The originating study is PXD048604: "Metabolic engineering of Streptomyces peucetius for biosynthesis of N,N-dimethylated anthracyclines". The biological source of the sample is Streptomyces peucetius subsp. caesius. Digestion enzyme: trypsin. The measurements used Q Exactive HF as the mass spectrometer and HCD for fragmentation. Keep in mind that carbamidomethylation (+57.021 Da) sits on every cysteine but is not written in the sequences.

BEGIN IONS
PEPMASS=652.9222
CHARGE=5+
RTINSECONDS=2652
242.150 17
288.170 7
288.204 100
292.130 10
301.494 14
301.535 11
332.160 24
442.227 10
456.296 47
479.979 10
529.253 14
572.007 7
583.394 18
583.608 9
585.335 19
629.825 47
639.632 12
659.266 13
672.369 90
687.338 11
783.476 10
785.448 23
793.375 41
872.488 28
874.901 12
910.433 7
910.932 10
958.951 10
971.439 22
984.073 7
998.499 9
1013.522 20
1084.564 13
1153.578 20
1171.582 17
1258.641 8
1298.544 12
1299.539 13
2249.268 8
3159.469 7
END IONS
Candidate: AAVAELQEQGYALPAYPDDPKTDEERDIR - strong
Mods: none
Molecular formula: C141H218N38O51
Monoisotopic mass: 3259.5633 Da
Explained intensity: 45%
Precursor neutral mass: 3259.575 Da
Ions assigned:
ion	m/z
b(3)	242.150
y(2)	288.204
GYA internal	292.130
PAY internal	332.160
b(5)	442.227
y(13)(3+)	529.253
y(14)(3+)	583.608
y(10)(2+)	629.825
y(16)(3+)	639.632
PAYPDD internal	659.266
y(11)(2+)	687.338
y(13)(2+)	793.375
y(14)(2+)	874.901
y(15)(2+)	910.433
y(15)(2+)+i	910.932
y(16)(2+)	958.951
y(10)	1258.641
Probably mixed in: TRVLLAEDDASISEPLAR/3 at m/z 652.69, with y(4) 456.296, b(5) 583.394, y(5) 585.335, y(6) 672.369, b(7) 783.476, y(7) 785.448, y(8) 872.488, b(9) 1013.522, b(10) 1084.564